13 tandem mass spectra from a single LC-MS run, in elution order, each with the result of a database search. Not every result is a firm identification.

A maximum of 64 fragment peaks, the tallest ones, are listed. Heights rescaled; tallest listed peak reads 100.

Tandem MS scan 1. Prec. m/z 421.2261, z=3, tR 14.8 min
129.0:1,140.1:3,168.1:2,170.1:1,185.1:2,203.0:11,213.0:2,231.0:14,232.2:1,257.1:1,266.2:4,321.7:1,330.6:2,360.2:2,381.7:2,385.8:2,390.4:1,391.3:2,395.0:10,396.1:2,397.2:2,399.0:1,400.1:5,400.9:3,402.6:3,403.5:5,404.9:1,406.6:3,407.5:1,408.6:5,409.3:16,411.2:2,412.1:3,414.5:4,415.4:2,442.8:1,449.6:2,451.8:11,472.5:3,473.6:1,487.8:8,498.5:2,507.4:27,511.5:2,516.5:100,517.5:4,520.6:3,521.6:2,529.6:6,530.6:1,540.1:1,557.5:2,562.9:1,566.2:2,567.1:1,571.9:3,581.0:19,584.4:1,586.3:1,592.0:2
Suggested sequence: TEELEEAK[Carbamidomethyl]KK, 0.35 or TEELEEAKK[Carbamidomethyl]K, 0.15 or TEELEE[Carbamidomethyl]AKKK, 0.10
Too few site-determining ions to place the modification firmly.
Peaks accounted for (first sequence):
- y_6^2, 395.0
- y_7^2, 451.8
- y_8^2, 516.5
- y_9^2, 581.0
- b_2, 231.0
- y_8-H2O^2, 507.4
- a_2, 203.0

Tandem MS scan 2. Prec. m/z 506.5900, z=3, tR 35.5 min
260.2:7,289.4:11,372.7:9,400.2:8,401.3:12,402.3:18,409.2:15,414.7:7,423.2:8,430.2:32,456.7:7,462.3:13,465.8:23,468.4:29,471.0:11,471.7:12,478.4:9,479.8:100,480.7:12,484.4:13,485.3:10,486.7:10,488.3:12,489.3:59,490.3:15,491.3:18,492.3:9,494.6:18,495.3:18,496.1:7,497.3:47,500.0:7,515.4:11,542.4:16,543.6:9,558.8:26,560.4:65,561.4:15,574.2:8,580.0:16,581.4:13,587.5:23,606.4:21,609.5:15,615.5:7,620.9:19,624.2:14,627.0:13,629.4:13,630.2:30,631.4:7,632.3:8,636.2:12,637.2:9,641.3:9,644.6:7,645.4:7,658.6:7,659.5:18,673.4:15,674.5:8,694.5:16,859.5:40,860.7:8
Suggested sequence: K[Carbamidomethyl]ATDAEADVASLNR, 0.40 or [Carbamidomethyl]-KATDAEADVASLNR, 0.20 or KATDAE[Carbamidomethyl]ADVASLNR, 0.10 or KATD[Carbamidomethyl]AEADVASLNR, 0.05
Too few site-determining ions to place the modification firmly.
Peaks accounted for (first sequence):
- y_2, 289.4
- y_3, 402.3
- y_4, 489.3
- y_5, 560.4
- y_6, 659.5
- y_8^2, 423.2
- b_6, 673.4
- b_7^2, 372.7
- b_8, 859.5
- b_8^2, 430.2
- b_9^2, 479.8
- b_10^2, 515.4
- b_11^2, 558.8
- b_12^2, 615.5
- y_5-H2O, 542.4
- b_9-H2O^2, 471.0
- y_4 iso1, 490.3
- y_5 iso1, 561.4
- b_6 iso1, 674.5
- b_8 iso1, 860.7

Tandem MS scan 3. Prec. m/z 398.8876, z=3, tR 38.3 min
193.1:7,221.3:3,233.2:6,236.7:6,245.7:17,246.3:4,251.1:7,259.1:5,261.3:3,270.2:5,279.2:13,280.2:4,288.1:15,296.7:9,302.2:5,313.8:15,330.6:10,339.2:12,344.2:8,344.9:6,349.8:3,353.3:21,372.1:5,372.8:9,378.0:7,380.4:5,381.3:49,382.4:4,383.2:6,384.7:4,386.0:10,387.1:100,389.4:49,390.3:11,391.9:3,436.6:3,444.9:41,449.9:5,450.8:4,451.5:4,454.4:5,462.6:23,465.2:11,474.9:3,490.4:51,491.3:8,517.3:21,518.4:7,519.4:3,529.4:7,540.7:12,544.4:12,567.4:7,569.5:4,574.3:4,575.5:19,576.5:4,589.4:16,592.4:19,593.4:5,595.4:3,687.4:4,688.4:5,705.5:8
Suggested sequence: [Carbamidomethyl]-QKYDITTLR, 0.45 or QK[Carbamidomethyl]YDITTLR, 0.25
Too few site-determining ions to place the modification firmly.
Peaks accounted for (first sequence):
- y_3, 389.4
- y_4, 490.4
- y_4^2, 245.7
- y_5^2, 302.2
- b_4, 592.4
- b_4^2, 296.7
- b_5, 705.5
- b_5^2, 353.3
- b_5-H2O, 687.4
- y_3 iso1, 390.3
- y_4 iso1, 491.3
- b_4 iso1, 593.4

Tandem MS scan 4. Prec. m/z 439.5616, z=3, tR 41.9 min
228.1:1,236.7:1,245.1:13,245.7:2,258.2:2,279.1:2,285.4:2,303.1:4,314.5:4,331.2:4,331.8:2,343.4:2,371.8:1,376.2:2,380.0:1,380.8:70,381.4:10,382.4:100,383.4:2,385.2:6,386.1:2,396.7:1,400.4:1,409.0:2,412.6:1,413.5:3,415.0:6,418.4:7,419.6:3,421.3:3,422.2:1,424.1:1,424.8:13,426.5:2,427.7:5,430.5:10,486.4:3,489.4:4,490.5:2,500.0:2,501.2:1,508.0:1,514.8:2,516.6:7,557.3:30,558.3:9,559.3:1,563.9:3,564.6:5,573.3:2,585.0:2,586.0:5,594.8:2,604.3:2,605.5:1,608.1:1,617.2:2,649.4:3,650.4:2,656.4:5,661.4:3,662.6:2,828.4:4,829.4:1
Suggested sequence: [Carbamidomethyl]-DLRDVGDWRK, 0.55 or DLRD[Carbamidomethyl]VGDWRK, 0.10 or D[Carbamidomethyl]LRDVGDWRK, 0.05
Too few site-determining ions to place the modification firmly.
Peaks accounted for (first sequence):
- y_3, 489.4
- y_3^2, 245.1
- y_4, 604.3
- y_5, 661.4
- y_5^2, 331.2
- y_6^2, 380.8
- y_9^3, 382.4
- b_4, 557.3
- b_5, 656.4
- b_7, 828.4
- b_9^2, 586.0
- a_2, 258.2
- b_4 iso1, 558.3
- b_7 iso1, 829.4

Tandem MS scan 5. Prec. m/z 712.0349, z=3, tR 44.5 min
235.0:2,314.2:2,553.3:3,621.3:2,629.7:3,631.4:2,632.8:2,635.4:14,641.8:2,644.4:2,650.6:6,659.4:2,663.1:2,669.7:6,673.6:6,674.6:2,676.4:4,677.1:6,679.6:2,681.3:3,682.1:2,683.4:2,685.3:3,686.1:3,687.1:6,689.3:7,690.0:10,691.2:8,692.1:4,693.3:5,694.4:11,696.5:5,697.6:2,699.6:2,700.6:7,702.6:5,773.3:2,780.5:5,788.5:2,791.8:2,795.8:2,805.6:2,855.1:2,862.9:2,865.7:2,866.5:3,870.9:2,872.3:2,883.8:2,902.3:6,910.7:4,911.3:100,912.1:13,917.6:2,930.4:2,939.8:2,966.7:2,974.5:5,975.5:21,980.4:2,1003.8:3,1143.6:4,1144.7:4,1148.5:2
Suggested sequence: KK[Carbamidomethyl]PLNIDYMGEDQLREK, 0.20 or [Carbamidomethyl]-KKPLNIDYMGEDQLREK, 0.10 or K[Carbamidomethyl]KPLNIDYMGEDQLREK, 0.10
Too few site-determining ions to place the modification firmly.
Peaks accounted for (first sequence):
- y_6, 788.5
- y_7, 917.6
- y_8, 974.5
- y_9^2, 553.3
- y_15^2, 911.3
- y_16^2, 1003.8
- b_2, 314.2
- b_7, 866.5

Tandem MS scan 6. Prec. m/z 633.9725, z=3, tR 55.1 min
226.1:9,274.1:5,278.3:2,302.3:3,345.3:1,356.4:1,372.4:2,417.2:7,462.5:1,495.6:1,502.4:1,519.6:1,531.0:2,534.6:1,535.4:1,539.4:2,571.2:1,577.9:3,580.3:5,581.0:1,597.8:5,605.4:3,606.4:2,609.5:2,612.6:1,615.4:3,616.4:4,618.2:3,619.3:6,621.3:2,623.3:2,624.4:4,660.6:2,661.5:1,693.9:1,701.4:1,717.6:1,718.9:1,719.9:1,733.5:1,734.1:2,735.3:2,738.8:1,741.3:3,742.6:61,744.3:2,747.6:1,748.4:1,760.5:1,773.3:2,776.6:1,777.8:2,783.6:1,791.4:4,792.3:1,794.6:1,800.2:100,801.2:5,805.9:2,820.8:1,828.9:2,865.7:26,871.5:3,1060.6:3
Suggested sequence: [Carbamidomethyl]-IMDPNIVGNEHYDVAR, 0.85
Mods: carbamidomethylation on the N-terminus; Share of listed intensity explained: 67%; Cleavages seen: 5 of 15; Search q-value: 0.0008; Residues whose order the peaks leave open: P4-I6, G8-R16
Peaks accounted for:
- y_9, 1060.6
- y_10^2, 580.3
- y_13^2, 742.6
- y_14^2, 800.2
- y_15^2, 865.7
- b_2, 302.3
- b_3, 417.2
- b_6, 741.3
- y_5-H2O, 605.4
- y_7-H2O, 871.5
- a_2, 274.1

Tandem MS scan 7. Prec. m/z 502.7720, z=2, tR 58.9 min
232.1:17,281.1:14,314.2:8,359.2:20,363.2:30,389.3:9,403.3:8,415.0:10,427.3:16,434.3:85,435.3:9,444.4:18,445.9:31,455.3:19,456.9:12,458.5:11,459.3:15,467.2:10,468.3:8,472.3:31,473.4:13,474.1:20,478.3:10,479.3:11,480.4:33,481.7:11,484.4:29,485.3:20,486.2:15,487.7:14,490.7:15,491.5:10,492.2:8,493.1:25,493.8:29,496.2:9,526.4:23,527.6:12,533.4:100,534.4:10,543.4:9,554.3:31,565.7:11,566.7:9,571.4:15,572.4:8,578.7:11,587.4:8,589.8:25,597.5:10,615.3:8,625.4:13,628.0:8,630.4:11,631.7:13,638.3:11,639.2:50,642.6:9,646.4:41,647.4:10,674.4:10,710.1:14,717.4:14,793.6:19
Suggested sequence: [Carbamidomethyl]-GPFLVAMGR, 0.70
Peaks accounted for:
- y_2, 232.1
- y_3, 363.2
- y_4, 434.3
- y_5, 533.4
- y_6, 646.4
- y_7, 793.6
- y_8^2, 445.9
- b_3, 359.2
- b_4, 472.3
- b_5, 571.4
- parent-H2O^2, 493.8
- y_4 iso1, 435.3
- b_4 iso1, 473.4
- y_5 iso1, 534.4
- y_6 iso1, 647.4

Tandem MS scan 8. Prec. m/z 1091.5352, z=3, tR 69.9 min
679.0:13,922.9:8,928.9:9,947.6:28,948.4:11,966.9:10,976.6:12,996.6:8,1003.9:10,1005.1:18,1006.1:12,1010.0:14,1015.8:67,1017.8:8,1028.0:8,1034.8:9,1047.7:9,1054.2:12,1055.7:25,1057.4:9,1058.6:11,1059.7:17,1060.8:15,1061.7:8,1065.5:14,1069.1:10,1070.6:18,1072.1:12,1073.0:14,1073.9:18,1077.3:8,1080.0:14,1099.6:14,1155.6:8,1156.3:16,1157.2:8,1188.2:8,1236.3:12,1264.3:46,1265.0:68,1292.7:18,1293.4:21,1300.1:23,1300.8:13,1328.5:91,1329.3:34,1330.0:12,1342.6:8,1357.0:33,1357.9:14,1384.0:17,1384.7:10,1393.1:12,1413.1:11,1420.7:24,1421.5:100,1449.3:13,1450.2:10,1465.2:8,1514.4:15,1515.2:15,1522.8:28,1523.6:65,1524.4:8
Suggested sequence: not identified

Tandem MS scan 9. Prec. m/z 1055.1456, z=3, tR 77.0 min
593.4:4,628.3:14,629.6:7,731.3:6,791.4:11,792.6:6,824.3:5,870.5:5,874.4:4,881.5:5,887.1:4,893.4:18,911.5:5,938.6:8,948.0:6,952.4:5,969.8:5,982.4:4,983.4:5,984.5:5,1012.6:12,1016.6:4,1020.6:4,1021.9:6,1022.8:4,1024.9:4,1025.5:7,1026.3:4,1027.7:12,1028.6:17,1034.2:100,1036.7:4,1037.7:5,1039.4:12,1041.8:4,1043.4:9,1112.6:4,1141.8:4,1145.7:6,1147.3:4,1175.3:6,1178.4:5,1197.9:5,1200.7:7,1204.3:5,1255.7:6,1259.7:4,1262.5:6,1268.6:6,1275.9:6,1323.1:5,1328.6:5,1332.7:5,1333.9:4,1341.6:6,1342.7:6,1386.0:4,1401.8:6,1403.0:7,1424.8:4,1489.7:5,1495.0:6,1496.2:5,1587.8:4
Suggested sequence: no confident match

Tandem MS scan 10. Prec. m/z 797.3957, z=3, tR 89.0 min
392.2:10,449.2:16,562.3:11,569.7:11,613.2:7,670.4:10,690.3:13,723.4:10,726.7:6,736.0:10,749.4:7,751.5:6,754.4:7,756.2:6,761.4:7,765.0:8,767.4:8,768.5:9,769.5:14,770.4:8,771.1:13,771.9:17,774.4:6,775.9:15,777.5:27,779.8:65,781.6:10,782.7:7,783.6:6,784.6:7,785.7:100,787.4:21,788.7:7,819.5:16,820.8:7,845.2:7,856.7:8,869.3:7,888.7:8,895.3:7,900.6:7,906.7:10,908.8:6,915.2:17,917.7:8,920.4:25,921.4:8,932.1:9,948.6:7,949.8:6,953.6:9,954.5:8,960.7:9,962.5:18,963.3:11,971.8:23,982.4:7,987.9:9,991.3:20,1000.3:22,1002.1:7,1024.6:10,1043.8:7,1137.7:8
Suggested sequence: [Carbamidomethyl]-ENKNLQEEISDLTEQLGSTGK, 0.20 or ENK[Carbamidomethyl]NLQEEISDLTEQLGSTGK, 0.10
Too few site-determining ions to place the modification firmly.
Peaks accounted for (first sequence):
- y_4, 392.2
- y_5, 449.2
- y_6, 562.3
- y_7, 690.3
- y_8, 819.5
- y_9, 920.4
- b_12^2, 736.0
- b_17^2, 1000.3
- b_6-NH3, 767.4
- b_7-H2O, 895.3
- b_11-H2O^2, 670.4
- b_13-H2O^2, 777.5
- b_16-H2O^2, 962.5
- y_9 iso1, 921.4

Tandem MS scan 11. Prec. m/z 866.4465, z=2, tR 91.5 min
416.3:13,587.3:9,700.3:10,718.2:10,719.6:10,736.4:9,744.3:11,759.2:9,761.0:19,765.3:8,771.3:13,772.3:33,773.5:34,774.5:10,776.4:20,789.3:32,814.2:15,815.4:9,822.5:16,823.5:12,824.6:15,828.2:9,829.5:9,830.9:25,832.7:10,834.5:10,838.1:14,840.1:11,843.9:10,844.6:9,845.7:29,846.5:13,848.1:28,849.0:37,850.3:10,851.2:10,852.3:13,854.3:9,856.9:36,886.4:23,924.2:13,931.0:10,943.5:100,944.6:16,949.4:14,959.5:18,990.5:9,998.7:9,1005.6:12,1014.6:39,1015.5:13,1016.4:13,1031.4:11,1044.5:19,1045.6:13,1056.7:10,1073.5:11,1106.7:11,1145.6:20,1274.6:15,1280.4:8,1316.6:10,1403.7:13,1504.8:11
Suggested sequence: unknown

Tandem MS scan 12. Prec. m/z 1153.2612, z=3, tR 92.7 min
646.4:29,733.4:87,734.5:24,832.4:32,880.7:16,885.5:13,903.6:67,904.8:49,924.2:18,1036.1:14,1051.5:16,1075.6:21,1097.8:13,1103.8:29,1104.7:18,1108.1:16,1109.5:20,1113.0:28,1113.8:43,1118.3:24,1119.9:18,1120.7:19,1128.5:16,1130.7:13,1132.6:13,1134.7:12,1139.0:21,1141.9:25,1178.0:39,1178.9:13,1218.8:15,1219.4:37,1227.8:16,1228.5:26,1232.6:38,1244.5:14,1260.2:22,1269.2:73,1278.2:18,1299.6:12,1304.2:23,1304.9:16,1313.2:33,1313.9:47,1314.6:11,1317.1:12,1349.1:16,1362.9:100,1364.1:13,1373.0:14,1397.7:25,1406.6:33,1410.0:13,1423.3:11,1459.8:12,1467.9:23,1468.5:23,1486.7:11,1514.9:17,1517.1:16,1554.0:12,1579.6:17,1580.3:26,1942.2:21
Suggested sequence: LK[Carboxymethyl]PPFPADVGVFGC[Carbamidomethyl]PTTVANVETVAVSPTIC[Carbamidomethyl]R, 0.30
Peaks accounted for:
- y_5, 646.4
- y_6, 733.4
- y_7, 832.4
- y_8, 903.6
- y_11, 1232.6
- b_21^2, 1113.8
- b_22^2, 1178.0
- b_23^2, 1228.5
- b_24^2, 1278.2
- b_25^2, 1313.9
- b_26^2, 1362.9
- b_27^2, 1406.6
- y_8-H2O, 885.5
- b_24-H2O^2, 1269.2
- b_27-H2O^2, 1397.7
- y_6 iso1, 734.5
- y_8 iso1, 904.8

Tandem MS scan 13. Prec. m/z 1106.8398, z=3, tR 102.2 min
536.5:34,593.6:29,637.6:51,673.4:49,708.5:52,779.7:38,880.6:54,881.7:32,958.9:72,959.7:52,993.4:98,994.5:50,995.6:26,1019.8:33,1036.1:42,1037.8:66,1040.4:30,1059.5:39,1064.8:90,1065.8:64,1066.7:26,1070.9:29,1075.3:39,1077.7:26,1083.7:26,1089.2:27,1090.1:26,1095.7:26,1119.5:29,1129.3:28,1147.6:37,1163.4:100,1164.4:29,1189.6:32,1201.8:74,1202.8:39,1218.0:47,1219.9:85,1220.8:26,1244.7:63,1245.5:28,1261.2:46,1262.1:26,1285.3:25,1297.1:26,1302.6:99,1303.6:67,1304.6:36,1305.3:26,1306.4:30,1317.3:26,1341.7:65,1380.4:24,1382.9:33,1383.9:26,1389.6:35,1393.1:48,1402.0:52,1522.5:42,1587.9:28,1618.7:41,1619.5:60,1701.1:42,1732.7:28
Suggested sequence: M[Oxidation]ETYC[Carbamidomethyl]N[Ammonia-loss]SGSTDTSSVINAVTHALTAATPYTR, 0.70
Peaks accounted for:
- y_4, 536.5
- y_5, 637.6
- y_6, 708.5
- y_7, 779.7
- y_8, 880.6
- y_10, 1064.8
- y_11, 1201.8
- y_12, 1302.6
- y_13, 1402.0
- y_20^2, 1037.8
- y_24^2, 1218.0
- y_25^2, 1261.2
- y_27^2, 1389.6
- b_15, 1619.5
- b_16, 1732.7
- b_20^2, 1059.5
- b_25^2, 1306.4
- b_26^2, 1341.7
- b_29^2, 1522.5
- y_8 iso1, 881.7
- y_10 iso1, 1065.8
- y_11 iso1, 1202.8
- y_12 iso1, 1303.6

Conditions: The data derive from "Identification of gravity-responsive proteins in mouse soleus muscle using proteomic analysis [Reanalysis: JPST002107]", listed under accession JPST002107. The biological material was derived from Mus musculus. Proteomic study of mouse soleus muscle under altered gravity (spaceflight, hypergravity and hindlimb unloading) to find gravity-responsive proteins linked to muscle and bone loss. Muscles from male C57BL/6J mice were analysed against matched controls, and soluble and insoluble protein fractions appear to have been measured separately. Protease for the digest: trypsin. Instrument: LTQ Orbitrap Elite; fragmentation: CID. Fragment m/z values are accurate only to about 0.5.